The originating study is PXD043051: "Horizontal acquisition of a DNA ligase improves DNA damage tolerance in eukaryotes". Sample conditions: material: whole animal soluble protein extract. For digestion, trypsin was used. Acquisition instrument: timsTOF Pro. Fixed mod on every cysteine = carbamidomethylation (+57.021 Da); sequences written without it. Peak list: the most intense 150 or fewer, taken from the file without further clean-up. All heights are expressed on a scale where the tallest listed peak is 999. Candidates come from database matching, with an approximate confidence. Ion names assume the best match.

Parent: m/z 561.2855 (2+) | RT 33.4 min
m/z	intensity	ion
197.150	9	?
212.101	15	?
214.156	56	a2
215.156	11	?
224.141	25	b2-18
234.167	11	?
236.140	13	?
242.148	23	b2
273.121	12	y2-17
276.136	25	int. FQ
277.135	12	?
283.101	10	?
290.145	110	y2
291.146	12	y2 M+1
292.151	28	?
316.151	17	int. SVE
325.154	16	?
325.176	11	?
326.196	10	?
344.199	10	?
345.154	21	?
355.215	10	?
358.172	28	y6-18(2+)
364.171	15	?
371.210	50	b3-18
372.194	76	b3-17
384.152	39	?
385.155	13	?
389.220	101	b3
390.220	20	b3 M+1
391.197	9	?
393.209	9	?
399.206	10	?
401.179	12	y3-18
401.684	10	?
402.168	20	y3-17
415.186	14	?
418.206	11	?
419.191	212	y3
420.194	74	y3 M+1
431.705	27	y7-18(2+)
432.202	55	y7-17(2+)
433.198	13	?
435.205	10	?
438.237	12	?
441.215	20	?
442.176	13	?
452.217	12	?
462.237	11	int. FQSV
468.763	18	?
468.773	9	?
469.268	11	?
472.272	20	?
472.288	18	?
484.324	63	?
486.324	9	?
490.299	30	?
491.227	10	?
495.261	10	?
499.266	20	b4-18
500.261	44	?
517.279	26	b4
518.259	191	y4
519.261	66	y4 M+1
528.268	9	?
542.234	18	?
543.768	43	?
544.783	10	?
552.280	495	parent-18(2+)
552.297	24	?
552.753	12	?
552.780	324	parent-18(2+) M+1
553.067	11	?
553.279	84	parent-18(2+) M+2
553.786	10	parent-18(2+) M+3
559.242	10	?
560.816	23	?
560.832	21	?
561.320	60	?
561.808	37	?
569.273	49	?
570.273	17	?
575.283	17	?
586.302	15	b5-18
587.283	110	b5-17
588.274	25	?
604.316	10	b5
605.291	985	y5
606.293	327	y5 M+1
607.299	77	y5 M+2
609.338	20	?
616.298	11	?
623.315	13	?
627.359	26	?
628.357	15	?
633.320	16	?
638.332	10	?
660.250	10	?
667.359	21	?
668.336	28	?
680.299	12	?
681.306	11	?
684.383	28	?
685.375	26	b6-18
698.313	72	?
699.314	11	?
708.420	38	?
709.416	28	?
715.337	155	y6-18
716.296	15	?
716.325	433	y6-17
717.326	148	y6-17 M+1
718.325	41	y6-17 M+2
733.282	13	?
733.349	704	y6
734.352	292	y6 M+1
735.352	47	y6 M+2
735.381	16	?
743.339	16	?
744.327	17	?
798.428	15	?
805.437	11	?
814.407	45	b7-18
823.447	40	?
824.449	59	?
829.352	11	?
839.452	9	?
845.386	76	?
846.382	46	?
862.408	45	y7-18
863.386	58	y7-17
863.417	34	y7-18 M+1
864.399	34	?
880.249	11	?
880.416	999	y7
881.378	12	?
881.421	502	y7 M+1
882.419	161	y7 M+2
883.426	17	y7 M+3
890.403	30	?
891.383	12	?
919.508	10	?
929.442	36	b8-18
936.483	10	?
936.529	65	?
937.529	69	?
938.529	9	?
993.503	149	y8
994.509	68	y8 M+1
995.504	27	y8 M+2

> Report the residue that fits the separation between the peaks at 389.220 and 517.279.
With a residue mass of 128.059, glutamine (Q) matches the gap of 128.059.

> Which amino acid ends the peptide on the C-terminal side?
R = arginine.

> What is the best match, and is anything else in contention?
QLFQSVEDR
Confidence in the match: almost certain
Alternative assignments: none close

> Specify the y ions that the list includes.
y2, y3, y4, y5, y6, y7 and y8.